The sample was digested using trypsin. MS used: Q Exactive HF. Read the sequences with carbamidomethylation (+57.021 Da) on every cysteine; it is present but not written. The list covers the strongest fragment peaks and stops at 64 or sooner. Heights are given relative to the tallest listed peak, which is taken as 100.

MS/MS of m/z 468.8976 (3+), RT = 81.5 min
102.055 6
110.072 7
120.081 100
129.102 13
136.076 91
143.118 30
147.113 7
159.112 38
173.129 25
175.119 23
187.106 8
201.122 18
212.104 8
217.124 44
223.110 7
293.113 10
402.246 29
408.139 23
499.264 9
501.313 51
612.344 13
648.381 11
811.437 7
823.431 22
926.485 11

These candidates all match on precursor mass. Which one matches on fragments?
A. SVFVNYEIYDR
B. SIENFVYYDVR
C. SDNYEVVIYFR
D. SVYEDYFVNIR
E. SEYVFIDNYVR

D - SVYEDYFVNIR. The b and y ion matches total 2 for A, 2 for B, 1 for C, 7 for D and 2 for E.

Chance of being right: 99%
Peaks accounted for: {"102.055": "immonium E", "120.081": "immonium F", "136.076": "immonium Y", "159.112": "a2", "175.119": "y1", "187.106": "b2", "293.113": "internal YE", "402.246": "y3", "408.139": "internal YED", "501.313": "y4", "648.381": "y5", "811.437": "y6", "926.485": "y7"}